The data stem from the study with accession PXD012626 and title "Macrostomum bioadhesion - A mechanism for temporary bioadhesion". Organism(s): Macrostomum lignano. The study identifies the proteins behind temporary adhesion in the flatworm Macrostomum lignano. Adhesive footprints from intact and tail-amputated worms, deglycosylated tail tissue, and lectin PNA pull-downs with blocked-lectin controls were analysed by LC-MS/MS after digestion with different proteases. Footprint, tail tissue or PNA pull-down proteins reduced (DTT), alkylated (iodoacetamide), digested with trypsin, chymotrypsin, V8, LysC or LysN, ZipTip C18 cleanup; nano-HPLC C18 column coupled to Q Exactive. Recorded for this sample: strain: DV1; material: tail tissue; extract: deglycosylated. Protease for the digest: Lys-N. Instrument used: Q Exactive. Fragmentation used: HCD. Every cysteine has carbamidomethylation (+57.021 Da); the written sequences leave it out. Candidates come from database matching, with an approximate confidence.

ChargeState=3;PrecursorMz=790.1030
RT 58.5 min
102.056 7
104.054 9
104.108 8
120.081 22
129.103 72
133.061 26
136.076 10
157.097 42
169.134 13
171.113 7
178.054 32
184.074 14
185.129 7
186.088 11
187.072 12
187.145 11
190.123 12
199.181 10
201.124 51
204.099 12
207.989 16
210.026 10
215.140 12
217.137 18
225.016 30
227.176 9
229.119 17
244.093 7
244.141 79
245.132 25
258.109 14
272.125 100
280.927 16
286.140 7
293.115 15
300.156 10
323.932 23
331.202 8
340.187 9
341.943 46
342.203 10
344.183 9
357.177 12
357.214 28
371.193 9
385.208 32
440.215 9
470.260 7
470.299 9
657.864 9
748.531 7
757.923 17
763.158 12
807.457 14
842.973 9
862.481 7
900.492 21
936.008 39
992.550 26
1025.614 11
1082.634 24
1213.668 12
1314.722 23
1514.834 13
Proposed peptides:
  GVDILADAVSITMGPKGRNVILE (confidence 0.99)
Mods: none
Chemical formula: C103H178N28O33S
Calculated mass: 2367.2832 Da
Mass error: +1.7 ppm
Intensity explained: 46%
Bond coverage: 12 of 22
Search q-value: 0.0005
Cleavage: one end was not made by the enzyme
Order not fixed by the main ion series: G1-V2, S10-I11, P15-E23
What each peak is: b3 272.125, a2 129.103, b2 157.097, y18^2 936.008, b4 385.208, a4 357.214, y19^2 992.550, y10 1082.634, y12 1314.722, y17^2 900.492, y14^2 757.923, int(ADA) 258.109, y15^2 807.457, y14 1514.834, int(ADAV) 357.177, y11 1213.668, y9 1025.614, int(DIL) 342.203, int(LAD) 300.156, y12^2 657.864, int(LADA) 371.193, Imm-M 104.054, y16^2 842.973, int(DAV) 286.140, Imm-E 102.056